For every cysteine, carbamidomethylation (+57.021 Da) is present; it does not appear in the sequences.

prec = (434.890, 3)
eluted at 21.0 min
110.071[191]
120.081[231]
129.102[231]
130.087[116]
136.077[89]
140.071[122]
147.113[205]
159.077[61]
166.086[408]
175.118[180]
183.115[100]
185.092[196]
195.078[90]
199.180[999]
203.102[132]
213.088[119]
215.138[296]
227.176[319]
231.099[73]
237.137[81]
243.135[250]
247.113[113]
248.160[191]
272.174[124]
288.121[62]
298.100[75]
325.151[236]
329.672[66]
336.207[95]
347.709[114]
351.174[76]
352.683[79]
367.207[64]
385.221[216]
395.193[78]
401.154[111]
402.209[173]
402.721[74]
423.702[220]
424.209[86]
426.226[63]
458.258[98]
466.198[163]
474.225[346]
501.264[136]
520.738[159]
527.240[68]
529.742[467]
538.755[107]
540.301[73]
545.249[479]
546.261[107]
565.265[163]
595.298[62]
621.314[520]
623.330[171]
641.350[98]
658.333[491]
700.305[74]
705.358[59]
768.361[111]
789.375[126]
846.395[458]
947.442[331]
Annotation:
- 147.113: y1 +K
- 248.160: y2 +T
- 385.221: y3 +H
- 545.249: y4 +C
- 658.333: y5 +L
- 329.672: y5²⁺
- 789.375: y6 +M
- 395.193: y6²⁺
- 846.395: y7 +G
- 423.702: y7²⁺
- 947.442: y8 +T
- 474.225: y8²⁺
- 538.755: y9²⁺ +E
- 595.298: y10²⁺ +L
- 227.176: b2 +LL
- 129.102: y1-H2O
- 130.087: y1-NH3
- 367.207: y3-H2O
- 527.240: y4-H2O
- 529.742: y9-H2O²⁺
- 199.180: a2
- 159.077: int. TG
- 203.102: int. ET-CO
- 213.088: int. ET-H2O
- 215.138: int. LE-CO
- 231.099: int. ET
- 243.135: int. LE
- 288.121: int. ETG
- 110.071: imm. H
Candidate: LLETGMLCHTK, probability 99%
Molecular formula: C55H95N15O17S2; Bond coverage: 10 of 10; Source protein: H1.0 linker histone (LOC118287506, A0A2U9CLR0); Location: 73-83; Organism: Scophthalmus maximus; Stretches of unproven order: none

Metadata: Sample organism: Scophthalmus maximus. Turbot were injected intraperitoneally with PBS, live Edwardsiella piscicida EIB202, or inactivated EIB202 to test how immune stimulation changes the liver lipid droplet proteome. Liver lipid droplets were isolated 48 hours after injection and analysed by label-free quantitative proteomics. Experimental condition: material: liver lipid droplets; time: 48 hours post-injection; treatment: PBS injection (control). Proteins were digested with trypsin. Instrument and fragmentation method: Q Exactive HF, HCD.